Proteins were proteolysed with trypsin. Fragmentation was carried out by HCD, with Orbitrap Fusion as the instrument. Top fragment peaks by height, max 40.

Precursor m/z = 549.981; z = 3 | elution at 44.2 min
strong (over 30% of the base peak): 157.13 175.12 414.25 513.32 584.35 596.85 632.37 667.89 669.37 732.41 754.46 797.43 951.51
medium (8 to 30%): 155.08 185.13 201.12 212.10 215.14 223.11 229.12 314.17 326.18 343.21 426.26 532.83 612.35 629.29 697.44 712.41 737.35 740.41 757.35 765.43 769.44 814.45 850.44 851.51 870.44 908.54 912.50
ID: RALEAAGAGPGLAVAPAR, probability 99%
Elemental formula: C71H122N24O21; Monoisotopic mass: 1646.9216 Da; Share of listed intensity explained: 69%; Observed mass: 1646.921 Da
Matched peaks: 175.12 -> y1 +R; 343.21 -> y3 +PA; 414.25 -> y4 +A; 513.32 -> y5 +V; 584.35 -> y6 +A; 697.44 -> y7 +L; 754.46 -> y8 +G; 851.51 -> y9 +P; 426.26 -> y9²⁺; 908.54 -> y10 +G; 612.35 -> b6; 669.37 -> b7 +G; 740.41 -> b8 +A; 797.43 -> b9 +G; 951.51 -> b11 +PG; 326.18 -> y3-NH3; 712.41 -> a8; 769.44 -> a9; 155.08 -> int. GP; 157.13 -> int. AL-CO; 185.13 -> int. AL; 212.10 -> int. GPG; 314.17 -> int. ALE